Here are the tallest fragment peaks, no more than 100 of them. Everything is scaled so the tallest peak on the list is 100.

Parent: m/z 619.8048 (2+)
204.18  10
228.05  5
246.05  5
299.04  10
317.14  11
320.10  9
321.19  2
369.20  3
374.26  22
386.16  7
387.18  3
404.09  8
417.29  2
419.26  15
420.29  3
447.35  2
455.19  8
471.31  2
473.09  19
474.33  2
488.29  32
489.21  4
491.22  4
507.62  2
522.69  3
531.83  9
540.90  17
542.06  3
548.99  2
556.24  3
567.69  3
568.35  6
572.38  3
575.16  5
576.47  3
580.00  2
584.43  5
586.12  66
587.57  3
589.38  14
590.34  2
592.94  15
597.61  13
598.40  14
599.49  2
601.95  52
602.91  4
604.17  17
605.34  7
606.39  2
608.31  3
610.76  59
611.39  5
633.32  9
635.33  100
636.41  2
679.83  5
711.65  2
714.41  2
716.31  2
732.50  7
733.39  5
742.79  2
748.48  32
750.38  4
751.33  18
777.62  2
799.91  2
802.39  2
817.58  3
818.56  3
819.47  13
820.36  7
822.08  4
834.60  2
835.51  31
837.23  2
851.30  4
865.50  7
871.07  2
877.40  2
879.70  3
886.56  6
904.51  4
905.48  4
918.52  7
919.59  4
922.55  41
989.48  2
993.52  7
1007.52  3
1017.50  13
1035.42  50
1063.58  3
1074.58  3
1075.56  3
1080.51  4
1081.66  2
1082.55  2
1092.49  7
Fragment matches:
m/z 204.18: y2+
m/z 228.05: b2-H2O+
m/z 246.05: b2+
m/z 299.04: b3-H2O+
m/z 317.14: b3+ or y3+
m/z 374.26: y4+
m/z 386.16: b4-H2O+
m/z 404.09: b4+
m/z 471.31: y5-NH3+
m/z 473.09: b5-H2O+
m/z 488.29: y5+
m/z 489.21: y5+ iso1
m/z 491.22: b5+
m/z 531.83: y11-H2O++
m/z 540.90: y11++
m/z 604.17: b6+
m/z 605.34: b6+ iso1
m/z 610.76: p-H2O++
m/z 635.33: y6+
m/z 636.41: y6+ iso1
m/z 748.48: y7+
m/z 751.33: b7+
m/z 818.56: y8-NH3+
m/z 835.51: y8+
m/z 865.50: b8+
m/z 922.55: y9+
m/z 993.52: y10+
m/z 1007.52: a10+
m/z 1017.50: b10-H2O+
m/z 1035.42: b10+
m/z 1063.58: y11-NH3+
m/z 1074.58: b11-H2O+
m/z 1080.51: y11+
m/z 1081.66: y11+ iso1
m/z 1092.49: b11+
Interpretation: [+43.0058]-DSASSIFNGIGK
Confidence in the match: 0.90
Lower-ranked matches: -
Chemical formula: C52H83N15O20; Theoretical neutral mass: 1237.5939 Da; Error: +0.9 ppm; Share of listed intensity explained: 59%; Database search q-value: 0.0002; Species: Bacillus subtilis; Precursor neutral mass: 1237.595 Da; Order not fixed by the main ion series: G9-I10

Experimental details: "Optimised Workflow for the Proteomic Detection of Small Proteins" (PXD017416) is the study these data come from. Sample: Bacillus subtilis subsp. subtilis str. 168. Conditions of this sample: strain: 168 trp+; material: cells; extract: Lys-C digest; method: LTQ Orbitrap Elite, CID. Fragmentation type: CID. The fragment scans are low resolution (about ±0.5 m/z).